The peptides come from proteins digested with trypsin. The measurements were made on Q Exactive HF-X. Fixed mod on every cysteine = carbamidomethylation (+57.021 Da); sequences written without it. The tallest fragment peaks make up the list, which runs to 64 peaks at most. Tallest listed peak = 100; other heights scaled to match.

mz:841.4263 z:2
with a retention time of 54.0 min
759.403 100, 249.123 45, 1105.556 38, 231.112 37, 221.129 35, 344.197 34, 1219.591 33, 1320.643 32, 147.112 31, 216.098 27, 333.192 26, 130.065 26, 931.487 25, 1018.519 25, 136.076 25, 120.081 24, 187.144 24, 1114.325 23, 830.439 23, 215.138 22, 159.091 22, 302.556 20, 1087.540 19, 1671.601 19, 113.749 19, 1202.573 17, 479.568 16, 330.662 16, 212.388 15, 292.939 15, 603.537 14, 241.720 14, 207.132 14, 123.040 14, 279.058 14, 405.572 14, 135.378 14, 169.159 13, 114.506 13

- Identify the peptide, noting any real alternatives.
  FTITNSSTAPLTDWK - confident

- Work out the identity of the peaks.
  120.08,imm F
147.11,y1
159.09,imm W
187.14,internal TI-CO
215.14,internal TI
216.10,internal TN
221.13,a2
231.11,b2-H2O
249.12,b2
333.19,y2
344.20,b3-H2O
759.40,y6
830.44,y7
931.49,y8
1018.52,y9
1087.54,y10-H2O
1105.56,y10
1202.57,y11-NH3
1219.59,y11
1320.64,y12

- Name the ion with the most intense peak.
  m/z 759.403 is labelled y6, which refers to the last 6 residues (PLTDWK), charge 1+.

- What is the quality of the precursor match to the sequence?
  +1.3 ppm, based on a calculated m/z of 841.4252.

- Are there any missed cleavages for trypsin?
  None.